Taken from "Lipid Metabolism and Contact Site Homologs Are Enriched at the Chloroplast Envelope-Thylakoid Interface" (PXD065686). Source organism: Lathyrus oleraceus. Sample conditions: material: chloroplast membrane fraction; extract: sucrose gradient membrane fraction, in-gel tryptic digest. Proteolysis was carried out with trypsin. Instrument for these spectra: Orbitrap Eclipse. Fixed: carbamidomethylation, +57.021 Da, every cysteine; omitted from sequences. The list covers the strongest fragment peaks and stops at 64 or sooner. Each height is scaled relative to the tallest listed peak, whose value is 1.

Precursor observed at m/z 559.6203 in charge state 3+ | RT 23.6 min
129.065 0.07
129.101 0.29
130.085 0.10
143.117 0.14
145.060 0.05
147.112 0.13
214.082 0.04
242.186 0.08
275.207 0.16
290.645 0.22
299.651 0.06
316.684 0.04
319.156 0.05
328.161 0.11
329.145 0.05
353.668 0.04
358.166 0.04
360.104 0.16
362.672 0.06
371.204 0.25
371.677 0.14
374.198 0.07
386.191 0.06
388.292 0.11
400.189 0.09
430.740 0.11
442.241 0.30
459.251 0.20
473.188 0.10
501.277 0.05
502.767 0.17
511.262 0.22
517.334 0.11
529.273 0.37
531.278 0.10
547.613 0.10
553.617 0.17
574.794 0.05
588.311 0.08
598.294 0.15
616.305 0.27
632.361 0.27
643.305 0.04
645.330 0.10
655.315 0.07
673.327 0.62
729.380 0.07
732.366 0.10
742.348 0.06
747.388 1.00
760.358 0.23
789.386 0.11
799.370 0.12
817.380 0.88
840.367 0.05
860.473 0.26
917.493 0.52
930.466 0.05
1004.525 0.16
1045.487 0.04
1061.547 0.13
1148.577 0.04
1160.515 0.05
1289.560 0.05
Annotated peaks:
ion	m/z
y1 +K	147.112
y2 +K	275.207
y3 +L	388.292
y4 +E	517.334
y5 +D	632.361
y5++	316.684
y6 +D	747.388
y6++	374.198
y7 +L	860.473
y7++	430.740
y8 +G	917.493
y8++	459.251
y9 +S	1004.525
y9++	502.767
y10 +G	1061.547
y10++	531.278
y11 +S	1148.577
y11++	574.794
b3 +RVD	371.204
b4 +A	442.241
b5 +S	529.273
b6 +S	616.305
b7 +G	673.327
b8 +S	760.358
b9 +G	817.380
b10 +L	930.466
b11 +D	1045.487
b12 +D	1160.515
b13 +E	1289.560
y1-H2O	129.101
y1-NH3	130.085
y6-H2O	729.380
b5-H2O	511.262
b6-H2O	598.294
b6-H2O++	299.651
b7-H2O	655.315
b7-H2O++	328.161
b8-H2O	742.348
b8-H2O++	371.677
b9-H2O	799.370
b9-H2O++	400.189
a5	501.277
a6	588.311
a7	645.330
a8	732.366
a9	789.386
precursor-H2O+++	553.617
int. SG	145.060
int. LK	242.186
int. DDE	360.104
int. LDDE	473.188
Likeliest peptide: RVDASSGSGLDDELKK
Chance of being right: 99%
Neutral mass: 1675.839 Da